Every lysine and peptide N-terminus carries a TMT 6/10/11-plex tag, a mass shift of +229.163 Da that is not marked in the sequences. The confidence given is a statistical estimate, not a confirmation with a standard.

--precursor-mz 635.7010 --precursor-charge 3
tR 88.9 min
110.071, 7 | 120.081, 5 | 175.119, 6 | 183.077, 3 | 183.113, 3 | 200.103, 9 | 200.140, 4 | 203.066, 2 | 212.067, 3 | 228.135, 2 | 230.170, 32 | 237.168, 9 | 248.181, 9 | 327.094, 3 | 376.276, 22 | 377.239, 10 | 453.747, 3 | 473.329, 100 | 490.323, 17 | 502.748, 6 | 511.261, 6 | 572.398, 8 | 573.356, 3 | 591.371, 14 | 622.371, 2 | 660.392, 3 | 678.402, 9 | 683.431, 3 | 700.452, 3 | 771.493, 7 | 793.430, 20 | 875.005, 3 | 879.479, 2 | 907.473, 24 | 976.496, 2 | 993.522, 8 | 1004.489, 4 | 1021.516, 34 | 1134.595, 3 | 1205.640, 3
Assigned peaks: 376.276 -> y(1) +K; 473.329 -> y(2) +P; 237.168 -> y(2)++; 572.398 -> y(3) +V; 700.452 -> y(4) +Q; 771.493 -> y(5) +A; 377.239 -> b(1) +F; 490.323 -> b(2) +L; 591.371 -> b(3) +T; 678.402 -> b(4) +S; 793.430 -> b(5) +D; 907.473 -> b(6) +N; 1021.516 -> b(7) +N; 1134.595 -> b(8) +I; 1205.640 -> b(9) +A; 683.431 -> y(4)-NH3; 573.356 -> b(3)-H2O; 660.392 -> b(4)-H2O; 1004.489 -> b(7)-NH3; 879.479 -> a(6); 993.522 -> a(7); 200.103 -> AQ internal; 200.140 -> NI-CO internal; 203.066 -> SD internal; 228.135 -> NI internal; 120.081 -> Imm-F; 230.170 -> tag ion
Putative peptide: FLTSDNNIAQVPK
ID confidence: 0.99
Elemental formula: C80[13C]8H143N19[15N]2O25 | Calculated monoisotopic mass: 1904.0773 Da | Mass error: +2.0 ppm | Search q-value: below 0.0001 | From protein: Protein NPAT (NPAT, Q14207) | Observed mass: 1904.081 Da

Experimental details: Sampled organism(s): Homo sapiens. FASP trypsin digestion, 6-plex TMT labelling, HPLC peptide fractionation, TiO2 phosphopeptide enrichment; nano-LC (EASY-nLC 1000) C18 gradient with formic acid/acetonitrile, Orbitrap Exploris 480, DDA top-15 HCD. Recorded for this sample: strain: HUDEP2; material: cells; mixed conditions: wild type and HBB knockout. Digest: trypsin. Fragmentation used: HCD.